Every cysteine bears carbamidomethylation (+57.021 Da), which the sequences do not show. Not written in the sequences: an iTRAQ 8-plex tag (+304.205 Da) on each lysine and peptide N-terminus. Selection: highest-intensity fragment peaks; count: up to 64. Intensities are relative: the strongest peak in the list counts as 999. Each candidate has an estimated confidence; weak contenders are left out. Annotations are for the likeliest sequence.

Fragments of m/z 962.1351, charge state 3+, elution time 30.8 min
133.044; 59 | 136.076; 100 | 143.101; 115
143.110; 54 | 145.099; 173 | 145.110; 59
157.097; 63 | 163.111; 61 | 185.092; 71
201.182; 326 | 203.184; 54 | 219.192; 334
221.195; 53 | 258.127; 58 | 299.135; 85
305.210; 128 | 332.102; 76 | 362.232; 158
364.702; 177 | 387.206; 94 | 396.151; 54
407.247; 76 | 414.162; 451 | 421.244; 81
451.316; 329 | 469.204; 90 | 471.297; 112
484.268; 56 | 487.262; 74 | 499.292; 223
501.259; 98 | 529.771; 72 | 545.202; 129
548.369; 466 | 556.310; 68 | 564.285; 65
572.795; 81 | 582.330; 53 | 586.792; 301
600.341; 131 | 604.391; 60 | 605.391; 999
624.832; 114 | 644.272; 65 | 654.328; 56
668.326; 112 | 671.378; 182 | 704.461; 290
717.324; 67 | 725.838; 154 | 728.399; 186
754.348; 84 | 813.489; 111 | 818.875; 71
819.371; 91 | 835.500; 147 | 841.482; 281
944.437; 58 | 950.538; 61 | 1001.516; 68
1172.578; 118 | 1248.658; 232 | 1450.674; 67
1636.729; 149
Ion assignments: 451.32 is y1 +K, 548.37 is y2 +P, 605.39 is y3 +G, 704.46 is y4 +V, 835.50 is y5 +M, 1248.66 is y9, 624.83 is y9++, 362.23 is b1 +G, 499.29 is b2 +H, 600.34 is b3 +T, 671.38 is b4 +A, 728.40 is b5 +G, 364.70 is b5++, 841.48 is b6 +L, 421.24 is b6++, 1001.52 is b7 +C, 501.26 is b7++, 529.77 is b8++ +G, 1172.58 is b9 +N, 586.79 is b9++, 668.33 is b10++ +Y, 1450.67 is b11 +D, 725.84 is b11++, 754.35 is b12++ +G, 1636.73 is b13 +E, 818.88 is b13++, 582.33 is b3-H2O, 717.32 is b11-NH3++, 471.30 is a2, 813.49 is a6, 157.10 is internal-VG, 185.09 is internal-PS, 299.14 is internal-PSN, 332.10 is internal-CGN, 414.16 is internal-PSND, 545.20 is internal-PSNDM, 644.27 is internal-PSNDMV, 133.04 is imm. C(cam), 136.08 is imm. Y, 305.21 is tag ion, 819.37 is b13++ isotope
Proposed peptides: {"GHTAGLCGNYDGEPSNDMVGPK": "99%"}
Modified residues: only the fixed ones | Calculated monoisotopic mass: 2883.3741 Da | Precursor mass error: +3.2 ppm | Bonds covered: 18 of 21 | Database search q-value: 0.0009 | Measured neutral mass: 2883.383 Da | Residues the ladder does not order: P14-D17

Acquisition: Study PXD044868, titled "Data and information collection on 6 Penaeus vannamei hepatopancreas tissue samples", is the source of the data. Origin (species): Penaeus vannamei. Conditions of this sample: material: hepatopancreas; treatment: white spot syndrome virus infection; time: 12 h post infection. Protease for the digest: trypsin. The peptides were measured on Q Exactive HF.